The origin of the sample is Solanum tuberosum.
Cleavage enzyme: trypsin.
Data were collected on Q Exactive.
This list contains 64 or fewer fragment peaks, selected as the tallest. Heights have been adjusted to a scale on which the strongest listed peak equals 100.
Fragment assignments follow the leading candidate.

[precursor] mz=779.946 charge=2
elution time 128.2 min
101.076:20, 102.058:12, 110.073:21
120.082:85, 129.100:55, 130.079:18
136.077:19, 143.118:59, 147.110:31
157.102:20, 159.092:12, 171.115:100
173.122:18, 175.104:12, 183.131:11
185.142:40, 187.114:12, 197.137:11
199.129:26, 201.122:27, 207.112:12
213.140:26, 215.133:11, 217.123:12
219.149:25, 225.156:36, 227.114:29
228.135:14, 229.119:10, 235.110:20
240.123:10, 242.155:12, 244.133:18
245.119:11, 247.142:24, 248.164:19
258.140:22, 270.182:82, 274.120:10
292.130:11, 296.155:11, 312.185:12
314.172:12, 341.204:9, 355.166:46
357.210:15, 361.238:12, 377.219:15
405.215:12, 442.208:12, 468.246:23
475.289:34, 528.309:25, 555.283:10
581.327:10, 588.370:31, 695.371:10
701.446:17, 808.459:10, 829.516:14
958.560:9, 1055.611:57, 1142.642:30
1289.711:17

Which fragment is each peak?
ion	m/z
Imm-F	120.082
a_2+	143.118
y_1+	147.110
b_2+	171.115
int FS-CO	207.112
int VF-CO	219.149
int LN	228.135
int FS	235.110
int VF	247.142
y_2+	248.164
b_3+	270.182
int PEQI	468.246
y_4+	475.289
y_9++	528.309
int PEQIL	581.327
y_5+	588.370
int PEQILN	695.371
y_7+	829.516
y_8+	958.560
y_9+	1055.611
y_10+	1142.642
y_11+	1289.711

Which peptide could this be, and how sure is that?
GLVFSPEQILNLTK, confident, 99%

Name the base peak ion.
m/z 171.115, ion b_2+, the first 2 residues (GL), charge 1+.

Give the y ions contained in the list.
y1, y2, y4, y5, y7, y8, y9, y10 and y11.

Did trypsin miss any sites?
Zero missed sites.